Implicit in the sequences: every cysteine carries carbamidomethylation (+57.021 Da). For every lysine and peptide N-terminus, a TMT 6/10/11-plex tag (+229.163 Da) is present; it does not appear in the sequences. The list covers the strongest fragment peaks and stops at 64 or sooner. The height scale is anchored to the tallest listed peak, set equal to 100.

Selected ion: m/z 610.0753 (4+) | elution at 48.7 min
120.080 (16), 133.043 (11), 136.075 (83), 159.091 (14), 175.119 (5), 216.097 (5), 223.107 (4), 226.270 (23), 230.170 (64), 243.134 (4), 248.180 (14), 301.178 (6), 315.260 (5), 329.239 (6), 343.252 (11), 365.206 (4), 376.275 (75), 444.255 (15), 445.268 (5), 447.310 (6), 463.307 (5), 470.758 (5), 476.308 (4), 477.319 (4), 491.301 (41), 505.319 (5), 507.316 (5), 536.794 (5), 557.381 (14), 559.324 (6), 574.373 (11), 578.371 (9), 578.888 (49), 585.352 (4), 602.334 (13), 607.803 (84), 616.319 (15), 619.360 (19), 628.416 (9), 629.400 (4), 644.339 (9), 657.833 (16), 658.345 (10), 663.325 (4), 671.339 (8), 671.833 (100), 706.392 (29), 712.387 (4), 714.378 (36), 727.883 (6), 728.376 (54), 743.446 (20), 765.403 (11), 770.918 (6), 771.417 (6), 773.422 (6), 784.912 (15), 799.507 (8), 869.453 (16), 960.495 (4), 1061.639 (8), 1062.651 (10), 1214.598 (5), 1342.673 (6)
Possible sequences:
* VDERPCIDQLLYSQDK - 99%
Modified residues: only the fixed ones | Molecular formula: C100[13C]8H175N25[15N]2O34S | Monoisotopic mass: 2436.2725 Da | Error: -0.1 ppm | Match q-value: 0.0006 | From protein: GDP-fucose protein O-fucosyltransferase 2 (POFUT2, Q9Y2G5)
Identified fragments: 671.83 [b9^2+] | 607.80 [b8^2+] | 136.08 [imm(Y)] | 376.28 [y1] | 230.17 [intact tag] | 728.38 [b10^2+] | 491.30 [y2] | 706.39 [y4] | 619.36 [y3] | 869.45 [y5] | 784.91 [b11^2+] | 602.33 [y3-NH3] | 133.04 [imm(C(cam))] | 301.18 [y3-H2O^2+] | 329.24 [b1] | 1214.60 [b8] | 216.10 [int SQ] | 365.21 [b4^2+] | 712.39 [b4-NH3] | 663.33 [b9-NH3^2+]

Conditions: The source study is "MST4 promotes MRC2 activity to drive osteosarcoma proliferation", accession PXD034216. Sample origin: Homo sapiens. Sample details: strain: SaOS-2; material: osteosarcoma cells; tmt mix: MST4 overexpression and empty vector control, three replicates each. Protein cleavage by trypsin. Note that the data were acquired on Orbitrap Fusion with HCD fragmentation.